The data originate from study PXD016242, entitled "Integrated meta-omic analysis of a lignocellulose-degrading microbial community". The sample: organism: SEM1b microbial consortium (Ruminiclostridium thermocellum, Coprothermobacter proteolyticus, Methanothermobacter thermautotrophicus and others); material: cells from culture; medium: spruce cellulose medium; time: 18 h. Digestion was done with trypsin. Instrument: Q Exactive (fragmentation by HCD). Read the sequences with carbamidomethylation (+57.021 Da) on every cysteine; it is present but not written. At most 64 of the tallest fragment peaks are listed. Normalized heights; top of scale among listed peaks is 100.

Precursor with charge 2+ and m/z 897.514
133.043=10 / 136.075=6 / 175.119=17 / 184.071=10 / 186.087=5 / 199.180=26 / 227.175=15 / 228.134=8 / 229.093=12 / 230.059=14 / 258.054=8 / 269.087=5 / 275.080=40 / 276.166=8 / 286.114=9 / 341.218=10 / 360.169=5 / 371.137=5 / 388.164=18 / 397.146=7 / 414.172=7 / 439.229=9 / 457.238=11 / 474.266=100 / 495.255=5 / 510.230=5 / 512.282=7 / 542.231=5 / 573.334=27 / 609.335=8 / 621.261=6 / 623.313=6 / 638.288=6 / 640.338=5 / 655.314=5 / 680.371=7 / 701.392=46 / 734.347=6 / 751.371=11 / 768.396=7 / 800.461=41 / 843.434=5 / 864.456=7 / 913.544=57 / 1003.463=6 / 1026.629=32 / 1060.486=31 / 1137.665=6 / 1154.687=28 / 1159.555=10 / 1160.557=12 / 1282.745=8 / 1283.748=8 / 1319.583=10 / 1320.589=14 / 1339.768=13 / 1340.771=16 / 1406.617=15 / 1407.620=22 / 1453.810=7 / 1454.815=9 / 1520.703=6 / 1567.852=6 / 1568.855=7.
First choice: LINNGQQILVQVPTTR (0.99)
Mods: none; Chemical formula: C78H136N24O24; Calculated monoisotopic mass: 1793.0159 Da; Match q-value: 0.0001; From protein: Methyl-coenzyme M reductase II subunit beta (mrtB, P21111)
Fragment ions: 175.119 is y1+, 186.087 is int(GQ), 199.180 is a2+, 227.175 is b2+, 228.134 is int(IN), 229.093 is int(NN), 276.166 is y2+, 286.114 is int(NNG), 341.218 is b3+, 414.172 is int(NNGQ), 457.238 is y4-NH3+, 474.266 is y4+, 495.255 is b5-NH3+, 512.282 is b5+, 573.334 is y5+, 623.313 is b6-NH3+, 640.338 is b6+, 701.392 is y6+, 751.371 is b7-NH3+, 768.396 is b7+, 800.461 is y7+, 864.456 is b8-NH3+, 913.544 is y8+, 1026.629 is y9+, 1137.665 is y10-NH3+, 1154.687 is y10+, 1282.745 is y11+, 1283.748 is y11+ iso1, 1339.768 is y12+, 1340.771 is y12+ iso1, 1453.810 is y13+, 1454.815 is y13+ iso1, 1567.852 is y14+, 1568.855 is y14+ iso1
Probable co-eluting peptide: CNLSCVGCYAGLYTR [z=2] - 275.080 is b2+, 388.164 is b3+, 439.229 is y3+, 609.335 is y5+, 680.371 is y6+, 843.434 is y7+, 1003.463 is y8+, 1060.486 is y9+, 1159.555 is y10+, 1319.583 is y11+, 1406.617 is y12+